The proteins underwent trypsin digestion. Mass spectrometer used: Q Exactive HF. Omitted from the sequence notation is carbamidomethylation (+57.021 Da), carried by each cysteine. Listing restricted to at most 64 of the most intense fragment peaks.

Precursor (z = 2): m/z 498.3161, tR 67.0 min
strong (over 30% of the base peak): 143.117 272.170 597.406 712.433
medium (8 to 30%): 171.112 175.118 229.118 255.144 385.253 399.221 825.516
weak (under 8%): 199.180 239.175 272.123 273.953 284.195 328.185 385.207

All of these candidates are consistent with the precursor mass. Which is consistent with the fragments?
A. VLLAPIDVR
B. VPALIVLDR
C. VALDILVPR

C = VALDILVPR. Series b and y, matched ions: 1 for A, 1 for B and 8 for C.

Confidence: 0.95
Peak assignments:
* 143.12 = a(2)
* 171.11 = b(2)
* 175.12 = y(1)
* 229.12 = internal LD
* 255.14 = y(2)-17
* 272.17 = y(2)
* 284.20 = b(3)
* 399.22 = b(4)
* 597.41 = y(5)
* 712.43 = y(6)
* 825.52 = y(7)